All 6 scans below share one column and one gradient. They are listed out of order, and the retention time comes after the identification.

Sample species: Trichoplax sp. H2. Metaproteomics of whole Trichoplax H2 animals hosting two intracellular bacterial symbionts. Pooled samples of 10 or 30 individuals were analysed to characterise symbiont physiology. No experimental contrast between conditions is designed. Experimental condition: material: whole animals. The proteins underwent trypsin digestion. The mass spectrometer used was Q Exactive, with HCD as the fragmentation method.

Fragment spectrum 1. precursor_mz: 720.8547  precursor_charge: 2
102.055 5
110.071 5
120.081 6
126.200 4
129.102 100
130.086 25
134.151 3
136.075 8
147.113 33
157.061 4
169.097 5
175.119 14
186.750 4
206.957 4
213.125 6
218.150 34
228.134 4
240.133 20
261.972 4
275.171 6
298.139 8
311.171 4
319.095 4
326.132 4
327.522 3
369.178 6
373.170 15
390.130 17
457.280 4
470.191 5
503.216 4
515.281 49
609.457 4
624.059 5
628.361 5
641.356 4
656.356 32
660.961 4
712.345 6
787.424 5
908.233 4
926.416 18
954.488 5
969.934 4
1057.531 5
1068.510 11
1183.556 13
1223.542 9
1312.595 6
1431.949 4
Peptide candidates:
- KEN(deam)NYYLPAEAK (0.90)
- KENN(deam)YYLPAEAK (0.10)
The site of the modification is ambiguous.
Interpreted peaks under the best match:
129.102 y1-H2O
515.281 y5
218.150 y2
147.113 y1
130.086 y1-NH3
240.133 b2-H2O
926.416 b7
373.170 b3
1183.556 y10
1223.542 b10
298.139 int. PAE
136.075 imm Y
1312.595 y11
712.345 prec-NH3 2+
369.178 int. PAEA
628.361 y6
169.097 int. PA
470.191 b4-NH3
102.055 imm E
954.488 y8
RT (min): 92.6

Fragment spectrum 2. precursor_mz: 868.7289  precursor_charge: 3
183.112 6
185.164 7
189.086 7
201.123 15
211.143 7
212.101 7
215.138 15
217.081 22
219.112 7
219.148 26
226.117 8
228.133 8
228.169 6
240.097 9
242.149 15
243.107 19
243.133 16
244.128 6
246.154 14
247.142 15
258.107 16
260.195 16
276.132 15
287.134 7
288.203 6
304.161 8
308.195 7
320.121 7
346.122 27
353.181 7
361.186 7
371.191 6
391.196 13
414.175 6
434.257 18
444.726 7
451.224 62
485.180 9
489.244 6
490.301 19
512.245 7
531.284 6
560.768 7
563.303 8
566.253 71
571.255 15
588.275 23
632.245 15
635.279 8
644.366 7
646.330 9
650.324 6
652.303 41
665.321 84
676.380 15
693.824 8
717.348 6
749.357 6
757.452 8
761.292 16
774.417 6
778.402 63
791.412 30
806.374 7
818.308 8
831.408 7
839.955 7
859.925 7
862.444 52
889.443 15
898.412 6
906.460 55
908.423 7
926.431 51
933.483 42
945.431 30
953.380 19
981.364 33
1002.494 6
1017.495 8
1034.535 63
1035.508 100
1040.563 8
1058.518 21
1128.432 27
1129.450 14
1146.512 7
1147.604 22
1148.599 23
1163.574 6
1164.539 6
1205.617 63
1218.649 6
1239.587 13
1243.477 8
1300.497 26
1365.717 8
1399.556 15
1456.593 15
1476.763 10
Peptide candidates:
- SMEHFEGYFN(deam)GVGLEQLVDFER (0.98)
Interpreted peaks:
1035.508 y8
665.321 y5
566.253 y4
1205.617 y10
778.402 y6
451.224 y3
906.460 y7
981.364 b8
1128.432 b9
1300.497 b11
1148.599 y9
953.380 a8
761.292 b6
258.107 int. EQ
243.133 int. LE
889.443 y7-NH3
215.138 int. LE-CO
242.149 int. QL
1456.593 b13
632.245 b5
1399.556 b12
485.180 b4
240.097 int. EQ-H2O
304.161 y2
818.308 b7
1017.495 y8-H2O
1243.477 b10
226.117 y3 2+
320.121 a3
353.181 int. LEQ-H2O
444.726 y7-H2O 2+
287.134 y2-NH3
371.191 int. LEQ
414.175 int. EHF
RT (min): 411.0

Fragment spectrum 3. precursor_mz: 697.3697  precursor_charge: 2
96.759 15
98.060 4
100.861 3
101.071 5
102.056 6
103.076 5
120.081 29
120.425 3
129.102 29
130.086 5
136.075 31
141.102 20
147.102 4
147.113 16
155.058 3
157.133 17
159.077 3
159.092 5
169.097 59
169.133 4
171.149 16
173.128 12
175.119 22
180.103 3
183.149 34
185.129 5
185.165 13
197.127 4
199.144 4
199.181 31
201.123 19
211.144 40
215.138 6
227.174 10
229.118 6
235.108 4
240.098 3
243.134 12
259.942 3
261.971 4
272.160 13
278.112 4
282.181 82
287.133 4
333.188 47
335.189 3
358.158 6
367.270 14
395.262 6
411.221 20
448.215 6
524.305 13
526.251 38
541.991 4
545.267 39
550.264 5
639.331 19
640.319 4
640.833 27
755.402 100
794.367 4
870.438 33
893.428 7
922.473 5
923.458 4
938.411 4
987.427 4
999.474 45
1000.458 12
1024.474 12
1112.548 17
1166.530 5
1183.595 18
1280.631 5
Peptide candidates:
- IPAIEDPLPN(deam)GTR (0.99)
Interpreted peaks:
755.402 y7
282.181 b3
169.097 int. PA
333.188 y3
999.474 y9
211.144 b2
545.267 y5
526.251 int. PAIED
183.149 a2
870.438 y8
640.833 y12 2+
175.119 y1
141.102 int. PA-CO
411.221 int. PAIE
639.331 b6
1183.595 y11
1112.548 y10
157.133 int. AI-CO
367.270 a4
524.305 b5
243.134 int. IE
358.158 int. IED
395.262 b4
448.215 y4
215.138 int. IE-CO
102.056 imm E
185.129 int. AI
159.077 int. GT
RT (min): 210.8

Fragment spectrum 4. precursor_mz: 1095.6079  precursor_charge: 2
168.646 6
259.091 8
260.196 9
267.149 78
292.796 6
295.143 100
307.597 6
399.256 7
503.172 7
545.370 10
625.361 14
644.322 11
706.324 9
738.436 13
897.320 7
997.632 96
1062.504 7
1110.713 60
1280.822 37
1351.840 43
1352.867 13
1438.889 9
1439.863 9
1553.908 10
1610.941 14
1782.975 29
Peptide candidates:
- FFIGDGN(deam)SAGILPIIETAILK (0.95)
Interpreted peaks:
295.143 b2
997.632 y9
267.149 a2
1110.713 y10
1351.840 y13
1280.822 y12
1782.975 y18
1610.941 y16
1553.908 y15
545.370 y5
1438.889 y14
260.196 y2
1062.504 b11-H2O
RT (min): 427.7

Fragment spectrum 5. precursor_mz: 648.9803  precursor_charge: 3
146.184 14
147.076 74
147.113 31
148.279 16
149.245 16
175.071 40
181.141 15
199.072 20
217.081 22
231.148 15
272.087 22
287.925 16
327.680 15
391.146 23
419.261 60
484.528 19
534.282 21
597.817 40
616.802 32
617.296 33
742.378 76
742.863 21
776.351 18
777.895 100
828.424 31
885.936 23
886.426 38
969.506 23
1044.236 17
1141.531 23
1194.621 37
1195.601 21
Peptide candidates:
- SSDTASTTPQHNLAN(deam)GSKK (0.98)
Interpreted peaks:
777.895 y15 2+
742.378 y14 2+
147.076 a2
419.261 y4
597.817 y11 2+
175.071 b2
1194.621 y11
828.424 y16 2+
147.113 y1
969.506 y9
391.146 b4
885.936 y17 2+
217.081 int. DT
272.087 b3-H2O
534.282 y5
199.072 int. DT-H2O
RT (min): 39.2

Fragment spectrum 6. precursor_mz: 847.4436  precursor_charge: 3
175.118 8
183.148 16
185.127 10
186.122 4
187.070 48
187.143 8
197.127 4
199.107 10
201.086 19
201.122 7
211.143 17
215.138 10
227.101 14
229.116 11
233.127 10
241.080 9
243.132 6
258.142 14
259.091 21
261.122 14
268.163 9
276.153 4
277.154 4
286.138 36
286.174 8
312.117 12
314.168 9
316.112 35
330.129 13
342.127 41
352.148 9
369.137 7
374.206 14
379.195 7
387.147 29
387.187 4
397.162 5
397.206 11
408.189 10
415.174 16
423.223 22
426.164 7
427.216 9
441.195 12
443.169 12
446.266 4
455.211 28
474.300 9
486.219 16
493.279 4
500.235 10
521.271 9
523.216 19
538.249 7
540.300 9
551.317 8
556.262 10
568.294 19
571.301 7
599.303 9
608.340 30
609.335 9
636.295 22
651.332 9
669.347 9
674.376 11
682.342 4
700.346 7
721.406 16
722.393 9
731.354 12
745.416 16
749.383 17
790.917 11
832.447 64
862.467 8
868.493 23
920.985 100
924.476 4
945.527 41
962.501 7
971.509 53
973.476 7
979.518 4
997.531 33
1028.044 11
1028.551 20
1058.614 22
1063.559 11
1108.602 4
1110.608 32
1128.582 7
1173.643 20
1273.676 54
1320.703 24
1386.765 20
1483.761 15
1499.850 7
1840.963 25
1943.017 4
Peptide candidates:
- VGEEALTPEDLLYLEFLGKFEK (0.99)
Interpreted peaks:
920.985 y15 2+
1273.676 y10
971.509 y16 2+
342.127 int. PED
286.138 b3
316.112 int. GEE
997.531 y8
1110.608 y9
608.340 y5
387.147 int. GEEA
455.211 int. PEDL
1840.963 y15
868.493 y7
423.223 y3
1386.765 y11
1028.551 y17 2+ iso1
568.294 int. PEDLL
486.219 b5
258.142 a3
330.129 int. EEA
312.117 int. EEA-H2O
731.354 int. PEDLLY
1063.559 y18 2+
1028.044 y17 2+
599.303 b6
314.168 int. EAL
268.163 int. ALT-H2O
286.174 int. ALT
551.317 y4
962.501 y16-H2O 2+
700.346 b7
1499.850 y12
682.342 b7-H2O
276.153 y2
979.518 y8-H2O
RT (min): 417.5